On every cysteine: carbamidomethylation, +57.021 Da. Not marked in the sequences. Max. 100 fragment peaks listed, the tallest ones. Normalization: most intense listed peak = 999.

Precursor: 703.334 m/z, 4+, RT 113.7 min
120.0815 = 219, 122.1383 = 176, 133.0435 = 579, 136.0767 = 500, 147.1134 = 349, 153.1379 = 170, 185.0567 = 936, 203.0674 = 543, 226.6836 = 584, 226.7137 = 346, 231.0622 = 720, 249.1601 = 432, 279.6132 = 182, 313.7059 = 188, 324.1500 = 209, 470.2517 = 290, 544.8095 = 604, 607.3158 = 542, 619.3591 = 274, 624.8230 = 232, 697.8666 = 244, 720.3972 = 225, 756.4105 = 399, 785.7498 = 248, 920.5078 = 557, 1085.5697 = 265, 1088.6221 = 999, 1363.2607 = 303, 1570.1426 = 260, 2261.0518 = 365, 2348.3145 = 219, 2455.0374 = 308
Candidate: DDSCDFTSHGTLIICPASLIHHWK
Estimated confidence: 90%
PTMs: only the fixed ones
Elemental formula: C123H184N34O38S2
Calculated mass: 2809.2952 Da
Cleavages seen: 8 of 23
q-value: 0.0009
Protein: Transcription termination factor 2 (TTF2, Q9UNY4)
Protein positions: 634-657
Organism: Homo sapiens
Neutral mass: 2809.307 Da
Stretches of unproven order: S3-I14, P16-A17, S18-L19, H22-W23
Fragment assignments:
120.0815	imm(F)
133.0435	imm(C(cam))
147.1134	y(1)
203.0674	a(2)
231.0622	b(2)
470.2517	y(3)
544.8095	y(9)^2
607.3158	y(4)
619.3591	PASLIH internal
624.8230	y(10)^2
720.3972	y(5)
920.5078	y(7)

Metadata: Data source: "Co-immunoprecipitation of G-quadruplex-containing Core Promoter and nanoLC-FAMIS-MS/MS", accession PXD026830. The analysed material came from Homo sapiens. Experimental condition: strain: HEK293T; material: nuclear extract; extract: pull-down with biotinylated G4-containing core promoter DNA; treatment: vehicle (DMSO). Proteins were subjected to digestion with trypsin. Recorded with HCD fragmentation (instrument: Orbitrap Exploris 480).